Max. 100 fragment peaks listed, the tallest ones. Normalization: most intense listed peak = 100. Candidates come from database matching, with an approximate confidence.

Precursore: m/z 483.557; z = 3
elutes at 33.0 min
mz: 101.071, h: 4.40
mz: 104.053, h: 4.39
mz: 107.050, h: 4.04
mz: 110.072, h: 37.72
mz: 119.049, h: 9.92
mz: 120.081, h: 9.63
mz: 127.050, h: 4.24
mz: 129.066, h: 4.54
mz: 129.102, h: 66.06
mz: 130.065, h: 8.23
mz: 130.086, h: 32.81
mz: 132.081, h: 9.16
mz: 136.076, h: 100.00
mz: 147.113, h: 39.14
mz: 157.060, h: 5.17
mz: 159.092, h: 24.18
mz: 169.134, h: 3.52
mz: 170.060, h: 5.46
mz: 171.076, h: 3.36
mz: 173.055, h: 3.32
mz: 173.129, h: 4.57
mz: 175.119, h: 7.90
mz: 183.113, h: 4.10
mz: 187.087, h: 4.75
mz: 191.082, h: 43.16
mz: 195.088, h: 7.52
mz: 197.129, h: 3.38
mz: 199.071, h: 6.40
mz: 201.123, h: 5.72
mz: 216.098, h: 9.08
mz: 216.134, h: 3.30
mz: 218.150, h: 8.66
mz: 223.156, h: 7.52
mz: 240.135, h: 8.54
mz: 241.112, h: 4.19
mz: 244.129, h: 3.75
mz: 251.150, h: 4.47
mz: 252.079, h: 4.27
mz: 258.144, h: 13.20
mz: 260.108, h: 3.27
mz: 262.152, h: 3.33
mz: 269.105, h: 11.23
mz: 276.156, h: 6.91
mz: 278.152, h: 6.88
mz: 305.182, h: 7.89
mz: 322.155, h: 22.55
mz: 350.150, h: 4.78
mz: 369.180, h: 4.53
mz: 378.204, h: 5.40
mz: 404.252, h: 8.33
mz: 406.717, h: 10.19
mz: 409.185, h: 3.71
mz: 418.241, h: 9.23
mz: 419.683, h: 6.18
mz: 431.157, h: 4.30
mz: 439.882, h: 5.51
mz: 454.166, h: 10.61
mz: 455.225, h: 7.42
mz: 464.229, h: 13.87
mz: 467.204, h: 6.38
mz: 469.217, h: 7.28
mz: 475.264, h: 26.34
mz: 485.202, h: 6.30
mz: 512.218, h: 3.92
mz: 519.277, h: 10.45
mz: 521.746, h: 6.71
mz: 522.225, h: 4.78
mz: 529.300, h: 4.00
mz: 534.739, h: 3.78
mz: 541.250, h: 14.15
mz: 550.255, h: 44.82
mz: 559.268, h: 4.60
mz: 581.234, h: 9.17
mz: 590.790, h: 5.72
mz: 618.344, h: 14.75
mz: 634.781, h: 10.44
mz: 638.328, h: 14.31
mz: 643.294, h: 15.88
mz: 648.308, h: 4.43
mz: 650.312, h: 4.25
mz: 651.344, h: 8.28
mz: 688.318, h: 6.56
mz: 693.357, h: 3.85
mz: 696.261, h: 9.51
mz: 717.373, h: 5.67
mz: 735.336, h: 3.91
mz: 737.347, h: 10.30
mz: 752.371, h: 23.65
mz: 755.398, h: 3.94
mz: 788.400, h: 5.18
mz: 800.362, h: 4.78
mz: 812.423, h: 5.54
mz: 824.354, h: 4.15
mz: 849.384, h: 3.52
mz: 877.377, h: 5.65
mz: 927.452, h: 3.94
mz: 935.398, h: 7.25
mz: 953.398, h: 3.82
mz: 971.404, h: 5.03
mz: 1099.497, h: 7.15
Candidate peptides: {"YWGDDGHVDKEK": "90%"}
Monoisotopic mass: 1447.6368 Da
Matched intensity: 53%
Bonds covered: 11 of 11
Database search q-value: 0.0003
From protein: DUF3108 domain-containing protein (PBR_0088, D8DXQ5)
Taxon: Segatella baroniae
Fragment assignments: 110.072 = Imm-H, 129.102 = y1-H2O, 130.086 = y1-NH3, 136.076 = Imm-Y, 147.113 = y1, 159.092 = Imm-W, 173.055 = int GD, 195.088 = int GH, 216.134 = int DK-CO, 244.129 = int DK, 258.144 = y2-H2O, 276.156 = y2, 322.155 = a2, 350.150 = b2, 378.204 = y6²⁺, 404.252 = y3, 406.717 = y7²⁺, 409.185 = int DGHV, 455.225 = y8-H2O²⁺, 464.229 = y8²⁺, 519.277 = y4, 521.746 = y9²⁺, 541.250 = y10-H2O²⁺, 550.255 = y10²⁺, 618.344 = y5, 634.781 = y11-NH3²⁺, 643.294 = y11²⁺, 755.398 = y6, 812.423 = y7, 927.452 = y8, 1099.497 = y10

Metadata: The sample was sourced from Segatella baroniae B14. Sample conditions: strain: B14; material: cells; medium: M2-B. Protease for the digest: trypsin. Instrument used: Q Exactive HF. Fragmentation used: HCD.